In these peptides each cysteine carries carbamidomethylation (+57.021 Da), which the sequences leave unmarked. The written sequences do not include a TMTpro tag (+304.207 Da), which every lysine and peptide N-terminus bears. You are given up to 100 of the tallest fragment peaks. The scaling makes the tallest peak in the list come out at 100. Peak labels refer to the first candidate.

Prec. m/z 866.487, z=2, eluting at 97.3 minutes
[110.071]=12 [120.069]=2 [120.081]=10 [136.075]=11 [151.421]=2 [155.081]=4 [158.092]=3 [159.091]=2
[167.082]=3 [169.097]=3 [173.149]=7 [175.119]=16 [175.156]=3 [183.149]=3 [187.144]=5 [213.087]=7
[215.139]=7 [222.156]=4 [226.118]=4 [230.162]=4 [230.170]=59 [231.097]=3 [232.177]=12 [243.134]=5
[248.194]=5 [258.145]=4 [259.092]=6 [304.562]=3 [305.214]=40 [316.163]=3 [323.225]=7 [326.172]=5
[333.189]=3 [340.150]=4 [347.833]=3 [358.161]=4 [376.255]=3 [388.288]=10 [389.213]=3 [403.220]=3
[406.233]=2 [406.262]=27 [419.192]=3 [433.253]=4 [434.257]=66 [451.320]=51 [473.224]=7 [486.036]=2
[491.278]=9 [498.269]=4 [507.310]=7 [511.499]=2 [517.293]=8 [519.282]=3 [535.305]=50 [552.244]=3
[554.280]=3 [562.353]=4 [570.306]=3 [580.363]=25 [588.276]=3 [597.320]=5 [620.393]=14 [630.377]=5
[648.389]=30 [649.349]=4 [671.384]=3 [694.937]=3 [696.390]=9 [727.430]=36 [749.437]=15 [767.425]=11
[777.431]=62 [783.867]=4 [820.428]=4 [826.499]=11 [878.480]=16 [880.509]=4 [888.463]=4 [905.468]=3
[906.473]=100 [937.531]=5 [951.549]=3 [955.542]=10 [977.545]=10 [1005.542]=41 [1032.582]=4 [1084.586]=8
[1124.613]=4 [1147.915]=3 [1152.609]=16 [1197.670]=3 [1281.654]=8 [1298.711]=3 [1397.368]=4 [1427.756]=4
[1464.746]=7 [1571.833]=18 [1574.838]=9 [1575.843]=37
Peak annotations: 120.081 Imm-F, 187.144 internal-TL-CO, 215.139 internal-TL, 231.097 internal-EE-CO, 243.134 internal-LE, 259.092 internal-EE, 305.214 cleaved tag, 340.150 internal-EEV-H2O, 358.161 internal-EEV, 406.262 a1, 434.257 b1, 451.320 y1, 473.224 internal-TLEE, 507.310 a2, 517.293 b2-H2O, 535.305 b2, 562.353 y2-H2O, 580.363 y2, 620.393 a3, 630.377 b3-H2O, 648.389 b3, 727.430 y3, 749.437 a4, 777.431 b4, 826.499 y4, 878.480 a5, 888.463 b5-H2O, 906.473 b5, 937.531 y5-H2O, 955.542 y5, 977.545 a6, 1005.542 b6, 1084.586 y6, 1124.613 a7, 1152.609 b7, 1197.670 y7, 1281.654 b8, 1298.711 y8
Call: ETLEEVFEK (prob. 99%)
Chemical formula: C66[13C]14H128N12[15N]4O25 | Calculated monoisotopic mass: 1730.9588 Da | Cleavages seen: 8 of 8 | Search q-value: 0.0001 | Species: Mus musculus

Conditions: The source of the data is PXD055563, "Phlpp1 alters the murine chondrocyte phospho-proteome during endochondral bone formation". Source species: Mus musculus. The sample: material: chondrocytes; extract: total protein (unenriched); fraction: 08. Proteolysis was carried out with trypsin. Measurements were performed with Orbitrap Fusion Lumos as the instrument.